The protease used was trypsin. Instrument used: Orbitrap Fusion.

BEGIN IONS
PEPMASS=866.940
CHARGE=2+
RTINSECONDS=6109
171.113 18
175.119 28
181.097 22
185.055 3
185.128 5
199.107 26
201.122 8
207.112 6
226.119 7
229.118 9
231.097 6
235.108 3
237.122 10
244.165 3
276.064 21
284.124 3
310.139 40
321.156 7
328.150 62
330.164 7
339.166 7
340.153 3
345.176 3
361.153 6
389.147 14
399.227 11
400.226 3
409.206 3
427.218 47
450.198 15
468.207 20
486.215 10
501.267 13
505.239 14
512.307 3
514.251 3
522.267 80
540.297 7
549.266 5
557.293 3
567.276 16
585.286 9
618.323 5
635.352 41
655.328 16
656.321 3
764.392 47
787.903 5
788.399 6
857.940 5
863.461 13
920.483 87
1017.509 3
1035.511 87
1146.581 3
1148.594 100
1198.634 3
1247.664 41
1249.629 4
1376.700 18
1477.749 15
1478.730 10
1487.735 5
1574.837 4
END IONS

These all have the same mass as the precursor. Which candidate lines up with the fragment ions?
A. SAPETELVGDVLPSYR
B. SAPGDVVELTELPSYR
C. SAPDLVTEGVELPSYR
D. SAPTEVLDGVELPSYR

The answer is D.

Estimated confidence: near certain
Fragment annotation:
- 175.119: y1 +R
- 522.267: y4 +PSY
- 635.352: y5 +L
- 764.392: y6 +E
- 863.461: y7 +V
- 920.483: y8 +G
- 1035.511: y9 +D
- 1148.594: y10 +L
- 1247.664: y11 +V
- 1376.700: y12 +E
- 1477.749: y13 +T
- 787.903: y14(2+) +P
- 486.215: b5
- 585.286: b6 +V
- 321.156: y2-17
- 505.239: y4-17
- 618.323: y5-17
- 1017.509: y9-18
- 339.166: b4-18
- 468.207: b5-18
- 567.276: b6-18
- 557.293: a6
- 857.940: parent-18(2+)
- 171.113: int. PT-28
- 181.097: int. PT-18
- 199.107: int. PT
- 201.122: int. EV-28
- 229.118: int. EV
- 231.097: int. TE
- 310.139: int. PTE-18
- 328.150: int. PTE
- 330.164: int. TEV
- 427.218: int. PTEV
- 655.328: int. PTEVLD
- 788.399: y14(2+) isotope